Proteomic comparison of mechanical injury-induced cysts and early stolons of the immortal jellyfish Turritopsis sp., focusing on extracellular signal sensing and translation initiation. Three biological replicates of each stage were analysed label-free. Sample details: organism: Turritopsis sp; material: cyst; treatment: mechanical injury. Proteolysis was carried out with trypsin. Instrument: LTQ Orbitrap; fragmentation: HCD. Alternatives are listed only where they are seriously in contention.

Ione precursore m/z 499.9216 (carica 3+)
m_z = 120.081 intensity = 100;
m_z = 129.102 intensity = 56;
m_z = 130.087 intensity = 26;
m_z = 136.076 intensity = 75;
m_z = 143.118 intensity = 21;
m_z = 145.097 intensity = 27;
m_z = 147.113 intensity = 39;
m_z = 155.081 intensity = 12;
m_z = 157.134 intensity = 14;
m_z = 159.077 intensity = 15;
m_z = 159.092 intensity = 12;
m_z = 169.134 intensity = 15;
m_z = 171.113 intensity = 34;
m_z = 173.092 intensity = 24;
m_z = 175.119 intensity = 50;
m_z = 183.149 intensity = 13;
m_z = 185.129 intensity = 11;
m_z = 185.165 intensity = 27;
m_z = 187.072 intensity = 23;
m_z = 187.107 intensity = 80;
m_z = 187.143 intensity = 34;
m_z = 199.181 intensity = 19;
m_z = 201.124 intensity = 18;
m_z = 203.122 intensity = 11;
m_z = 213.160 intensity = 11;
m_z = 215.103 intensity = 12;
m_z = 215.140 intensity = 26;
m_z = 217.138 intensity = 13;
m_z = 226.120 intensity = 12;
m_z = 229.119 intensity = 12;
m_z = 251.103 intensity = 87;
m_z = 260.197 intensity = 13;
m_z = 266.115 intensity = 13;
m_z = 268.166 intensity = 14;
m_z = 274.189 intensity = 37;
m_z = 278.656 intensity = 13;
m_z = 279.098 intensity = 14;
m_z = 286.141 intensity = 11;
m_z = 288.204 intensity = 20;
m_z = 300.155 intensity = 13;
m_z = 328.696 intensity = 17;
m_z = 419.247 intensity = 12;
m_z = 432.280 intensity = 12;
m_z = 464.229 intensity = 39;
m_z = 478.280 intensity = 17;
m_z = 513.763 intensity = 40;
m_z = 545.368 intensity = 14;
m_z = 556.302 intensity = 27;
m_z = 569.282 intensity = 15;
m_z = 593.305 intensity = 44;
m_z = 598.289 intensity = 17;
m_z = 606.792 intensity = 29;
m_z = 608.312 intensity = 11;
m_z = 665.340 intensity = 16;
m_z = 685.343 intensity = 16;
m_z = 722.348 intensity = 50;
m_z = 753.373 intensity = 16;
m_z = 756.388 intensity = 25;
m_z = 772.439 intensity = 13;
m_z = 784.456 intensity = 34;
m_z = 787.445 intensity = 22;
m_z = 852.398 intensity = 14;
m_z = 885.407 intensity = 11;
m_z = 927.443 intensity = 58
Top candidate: ATIGEVGNAEHMLR (confident, 99%)
PTMs: none
Elemental formula: C62H104N20O21S
Monoisotopic mass: 1496.7406 Da
Bonds covered: 10 of 13
Observed mass: 1496.743 Da
Order not shown by the fragments: A1-T2, G4-E5, G7-N8
Marked peaks:
175.119  y1
288.204  y2
419.247  y3
556.302  y4
278.656  y4^2+
685.343  y5
756.388  y6
927.443  y8
464.229  y8^2+
513.763  y9^2+
606.792  y11^2+
173.092  b2
569.282  y10-H2O^2+
598.289  y11-NH3^2+
155.081  b2-H2O
268.166  b3-H2O
145.097  a2
286.141  int. GEV
300.155  int. IGE